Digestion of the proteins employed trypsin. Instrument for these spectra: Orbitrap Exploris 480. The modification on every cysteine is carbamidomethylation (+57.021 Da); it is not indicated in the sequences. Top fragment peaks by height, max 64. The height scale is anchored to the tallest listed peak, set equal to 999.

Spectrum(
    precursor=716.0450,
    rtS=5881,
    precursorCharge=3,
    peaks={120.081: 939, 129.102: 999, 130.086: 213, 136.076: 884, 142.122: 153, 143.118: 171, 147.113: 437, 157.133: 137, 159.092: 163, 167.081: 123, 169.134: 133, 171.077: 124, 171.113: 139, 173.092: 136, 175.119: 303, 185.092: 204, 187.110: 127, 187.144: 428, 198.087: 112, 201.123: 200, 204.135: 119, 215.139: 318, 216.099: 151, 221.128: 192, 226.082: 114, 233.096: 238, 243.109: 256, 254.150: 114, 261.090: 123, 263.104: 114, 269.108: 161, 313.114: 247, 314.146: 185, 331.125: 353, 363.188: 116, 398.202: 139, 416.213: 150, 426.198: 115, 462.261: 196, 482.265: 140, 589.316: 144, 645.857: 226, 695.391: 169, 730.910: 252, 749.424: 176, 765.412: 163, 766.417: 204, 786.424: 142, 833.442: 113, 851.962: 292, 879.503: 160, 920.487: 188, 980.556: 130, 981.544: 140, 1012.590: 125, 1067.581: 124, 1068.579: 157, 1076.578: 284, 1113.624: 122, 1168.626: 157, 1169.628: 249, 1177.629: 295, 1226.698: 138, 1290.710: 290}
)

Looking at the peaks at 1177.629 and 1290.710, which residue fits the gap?
A difference of 113.081 is observed; it matches leucine or isoleucine (L/I), residue mass 113.084.

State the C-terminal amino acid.
Arginine, written R.

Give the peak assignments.
y1 (175.119); b3-H2O (198.087); b3 (216.099); b4-H2O (313.114); internal NQA (314.146); b4 (331.125); b5-H2O (426.198); y10++ (589.316); y11++ (645.857); y12++ (695.391); y13++ (730.910); y14-NH3++ (786.424); y15++ (851.962); y7 (920.487); y9 (1076.578); y10-CH4SO (1113.624); y10 (1177.629); y11 (1290.710)

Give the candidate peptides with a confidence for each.
GGTDINQAVLTGVEM[+15.9949]LLKDR [very high]